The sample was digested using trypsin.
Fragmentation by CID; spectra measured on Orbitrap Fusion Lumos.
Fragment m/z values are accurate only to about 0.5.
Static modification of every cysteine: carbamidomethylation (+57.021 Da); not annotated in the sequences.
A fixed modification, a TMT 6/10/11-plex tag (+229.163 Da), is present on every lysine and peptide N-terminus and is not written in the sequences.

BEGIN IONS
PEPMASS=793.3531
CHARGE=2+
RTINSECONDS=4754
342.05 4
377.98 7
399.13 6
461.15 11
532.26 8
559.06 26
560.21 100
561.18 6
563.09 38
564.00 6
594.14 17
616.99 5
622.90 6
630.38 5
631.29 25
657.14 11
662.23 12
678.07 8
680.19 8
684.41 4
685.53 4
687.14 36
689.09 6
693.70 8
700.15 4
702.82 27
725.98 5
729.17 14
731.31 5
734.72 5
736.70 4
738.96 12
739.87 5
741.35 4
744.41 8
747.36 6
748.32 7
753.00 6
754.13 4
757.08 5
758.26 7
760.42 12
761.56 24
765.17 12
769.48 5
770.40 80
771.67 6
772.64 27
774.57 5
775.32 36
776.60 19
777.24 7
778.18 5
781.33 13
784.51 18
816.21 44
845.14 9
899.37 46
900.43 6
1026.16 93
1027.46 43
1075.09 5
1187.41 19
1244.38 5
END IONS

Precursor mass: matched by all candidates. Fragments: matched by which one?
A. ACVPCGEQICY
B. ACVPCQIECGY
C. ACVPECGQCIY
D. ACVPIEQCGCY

D fits best. Matched b and y ions by option: 7 for A, 7 for B, 4 for C and 14 for D.

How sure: 99%
Fragment assignments: {"y(2)": 342.05, "y(3)": 399.13, "y(4)": 559.06, "y(5)": 687.14, "y(6)": 816.21, "y(8)": 1026.16, "b(2)": 461.15, "b(3)": 560.21, "b(4)": 657.14, "b(5)": 770.40, "b(6)": 899.37, "b(7)": 1027.46, "b(8)": 1187.41, "b(9)": 1244.38, "a(3)": 532.26, "precursor-H2O++": 784.51, "b(3) 13C": 561.18, "b(6) 13C": 900.43}